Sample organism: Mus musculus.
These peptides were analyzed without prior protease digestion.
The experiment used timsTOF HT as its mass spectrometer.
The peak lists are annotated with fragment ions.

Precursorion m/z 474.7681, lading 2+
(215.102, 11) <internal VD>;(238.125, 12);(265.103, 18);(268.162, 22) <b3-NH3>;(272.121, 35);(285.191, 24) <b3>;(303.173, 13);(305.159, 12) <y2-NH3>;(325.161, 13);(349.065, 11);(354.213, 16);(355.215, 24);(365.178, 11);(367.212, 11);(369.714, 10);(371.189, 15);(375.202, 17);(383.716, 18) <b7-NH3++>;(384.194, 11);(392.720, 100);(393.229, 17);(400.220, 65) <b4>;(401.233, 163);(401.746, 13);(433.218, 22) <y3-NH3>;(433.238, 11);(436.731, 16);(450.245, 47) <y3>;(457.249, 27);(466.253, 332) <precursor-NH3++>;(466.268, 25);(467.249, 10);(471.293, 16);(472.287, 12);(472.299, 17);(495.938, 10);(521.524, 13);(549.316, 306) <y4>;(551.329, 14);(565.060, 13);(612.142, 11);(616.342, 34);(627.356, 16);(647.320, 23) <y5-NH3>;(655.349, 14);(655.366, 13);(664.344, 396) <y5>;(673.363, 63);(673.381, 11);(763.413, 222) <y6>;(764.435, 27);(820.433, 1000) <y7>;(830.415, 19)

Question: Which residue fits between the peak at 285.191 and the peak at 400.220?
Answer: Observed difference: 115.029. Matching residue: aspartate (D). Residue mass: 115.027.

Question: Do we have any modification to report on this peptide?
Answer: Modifications to report: none.

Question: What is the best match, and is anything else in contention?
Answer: KGVDVQRF
ID confidence: 99%

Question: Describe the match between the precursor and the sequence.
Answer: m/z (calc) = 474.7667; error = +2.9 ppm.

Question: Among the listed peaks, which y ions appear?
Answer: y3, y4, y5, y6 and y7.

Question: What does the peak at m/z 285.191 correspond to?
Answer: Peak m/z 285.191 -> b3: the first 3 residues (KGV), charge 1+.